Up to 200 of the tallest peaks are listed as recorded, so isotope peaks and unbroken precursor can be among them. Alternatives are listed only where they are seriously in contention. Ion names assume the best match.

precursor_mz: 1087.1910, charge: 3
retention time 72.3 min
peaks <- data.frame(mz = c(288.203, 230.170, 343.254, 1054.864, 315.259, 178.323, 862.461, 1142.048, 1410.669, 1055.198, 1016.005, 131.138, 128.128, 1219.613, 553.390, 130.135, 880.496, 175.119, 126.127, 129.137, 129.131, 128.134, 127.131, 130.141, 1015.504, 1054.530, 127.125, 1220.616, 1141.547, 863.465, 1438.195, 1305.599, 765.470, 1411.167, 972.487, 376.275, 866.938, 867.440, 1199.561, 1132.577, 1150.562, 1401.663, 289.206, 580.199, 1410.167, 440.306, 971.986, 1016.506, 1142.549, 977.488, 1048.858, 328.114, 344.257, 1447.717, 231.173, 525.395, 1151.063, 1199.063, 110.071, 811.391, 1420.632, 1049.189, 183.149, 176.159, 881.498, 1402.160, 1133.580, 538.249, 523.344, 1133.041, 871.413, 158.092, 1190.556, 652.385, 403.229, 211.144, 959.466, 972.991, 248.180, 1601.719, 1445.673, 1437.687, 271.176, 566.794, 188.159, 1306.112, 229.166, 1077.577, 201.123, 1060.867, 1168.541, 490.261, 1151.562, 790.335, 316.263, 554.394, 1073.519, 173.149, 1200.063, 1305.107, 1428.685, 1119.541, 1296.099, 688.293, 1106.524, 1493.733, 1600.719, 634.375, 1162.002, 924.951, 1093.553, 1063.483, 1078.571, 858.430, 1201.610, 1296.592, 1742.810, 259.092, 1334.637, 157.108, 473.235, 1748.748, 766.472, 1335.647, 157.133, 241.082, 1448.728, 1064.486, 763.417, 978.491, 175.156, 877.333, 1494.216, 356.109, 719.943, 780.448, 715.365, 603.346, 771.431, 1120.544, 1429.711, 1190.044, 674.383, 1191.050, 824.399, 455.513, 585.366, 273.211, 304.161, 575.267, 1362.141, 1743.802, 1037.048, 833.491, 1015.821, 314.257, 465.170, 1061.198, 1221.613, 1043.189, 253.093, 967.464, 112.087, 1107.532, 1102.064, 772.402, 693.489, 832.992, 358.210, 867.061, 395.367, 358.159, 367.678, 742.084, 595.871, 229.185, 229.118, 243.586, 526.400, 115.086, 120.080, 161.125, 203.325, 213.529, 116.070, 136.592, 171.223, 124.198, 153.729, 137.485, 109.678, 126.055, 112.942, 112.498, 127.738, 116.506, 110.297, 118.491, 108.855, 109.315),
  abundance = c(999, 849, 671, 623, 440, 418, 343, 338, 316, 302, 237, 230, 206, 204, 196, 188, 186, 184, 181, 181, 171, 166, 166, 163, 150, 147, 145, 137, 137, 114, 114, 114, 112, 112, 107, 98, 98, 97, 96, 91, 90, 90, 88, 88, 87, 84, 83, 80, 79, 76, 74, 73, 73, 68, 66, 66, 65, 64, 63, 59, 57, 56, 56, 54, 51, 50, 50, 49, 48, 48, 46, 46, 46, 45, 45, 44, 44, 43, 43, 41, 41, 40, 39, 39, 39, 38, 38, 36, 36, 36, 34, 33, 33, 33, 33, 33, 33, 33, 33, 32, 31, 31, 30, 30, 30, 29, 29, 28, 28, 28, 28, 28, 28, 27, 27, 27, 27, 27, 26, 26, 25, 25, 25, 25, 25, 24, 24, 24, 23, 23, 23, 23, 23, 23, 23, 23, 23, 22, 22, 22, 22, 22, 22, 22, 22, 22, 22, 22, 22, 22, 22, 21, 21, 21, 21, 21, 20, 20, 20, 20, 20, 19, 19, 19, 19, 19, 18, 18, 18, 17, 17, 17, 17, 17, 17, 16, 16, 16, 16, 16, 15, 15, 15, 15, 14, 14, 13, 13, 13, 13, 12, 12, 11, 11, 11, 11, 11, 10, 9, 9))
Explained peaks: 110.071 imm H; 112.087 imm R-NH3; 126.127 reporter ion; 127.125 reporter ion; 127.131 reporter ion; 128.128 reporter ion; 128.134 reporter ion; 129.131 reporter ion; 129.137 reporter ion; 130.135 reporter ion; 130.141 reporter ion; 131.138 reporter ion; 157.108 y1-H2O+; 158.092 y1-NH3+; 175.119 y1+; 183.149 internal PL-CO; 201.123 internal LS; 211.144 internal PL; 229.118 internal DL; 230.170 cleaved tag; 231.173 cleaved tag isotope; 253.093 internal DH; 271.176 y2-NH3+; 288.203 y2+; 289.206 y2+ isotope; 315.259 a1+; 316.263 a1+ isotope; 328.114 internal PDD; 343.254 b1+; 344.257 b1+ isotope; 358.159 internal ELD; 403.229 y3+; 440.306 b2+; 465.170 internal PDDH; 473.235 y4-NH3+; 490.261 y4+; 525.395 a3+; 526.400 a3+ isotope; 538.249 internal PLPDD; 553.390 b3+; 554.394 b3+ isotope; 566.794 b8++; 580.199 internal PDDHD; 603.346 y5+; 674.383 y6+; 715.365 b11-H3PO4++; 765.470 b5+; 766.472 b5+ isotope; 858.430 y15-NH3++; 862.461 y8+; 863.465 y8+ isotope; 866.938 y15++; 867.440 y15++ isotope; 880.496 b6+; 881.498 b6+ isotope; 971.986 b15-H3PO4++; 972.487 b15-H3PO4++ isotope; 972.991 b15-H3PO4++ 2nd isotope; 977.488 y9+; 978.491 y9+ isotope; 1015.504 y18-H3PO4++; 1016.005 y18-H3PO4++ isotope; 1016.506 y18-H3PO4++ 2nd isotope; 1054.530 precursor-H3PO4+++; 1106.524 y10+; 1107.532 y10+ isotope; 1132.577 b8+; 1133.041 b17-H2O++; 1133.580 b8+ isotope; 1141.547 y20-H3PO4++; 1142.048 b17++; 1142.549 b17++ isotope; 1150.562 b18-H3PO4++; 1151.063 b18-H3PO4++ isotope; 1151.562 b18-H3PO4++ 2nd isotope; 1199.063 y21-H3PO4++; 1199.561 y21-H3PO4++ isotope; 1200.063 y21-H3PO4++ 2nd isotope; 1201.610 y11-H2O+; 1219.613 y11+; 1220.616 y11+ isotope; 1221.613 y11+ 2nd isotope; 1305.107 y23-H3PO4++; 1334.637 y12+; 1335.647 y12+ isotope; 1410.167 y25-H3PO4++; 1429.711 b11-H3PO4+; 1437.687 b24-H3PO4++; 1438.195 b24-H3PO4++ isotope; 1447.717 y13+; 1448.728 y13+ isotope
Putative IDs: {"[TMT6plex]-LPLPDDHDLS[Phospho]DRELDLEDSTALSDLR": "99%"}
Mods: a TMT 6/10/11-plex tag on the N-terminus and phosphorylation on S10; Cleavages seen: 19 of 25; Measured neutral mass: 3258.551 Da; Order not fixed by the main ion series: P4-D5, H7-D8, L9-D11, R12-E13, S19-T20

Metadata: The sample comes from Mus musculus. Recorded for this sample: strain: C57BL/6J; material: quadriceps muscle; extract: TiO2 phosphopeptide enrichment (acetyl-lysine flow-through); sex: female; mixed groups: young, aged, aged + Corylin, pooled reference. Digestion of the proteins employed trypsin. The peptides were measured on Orbitrap Fusion Lumos.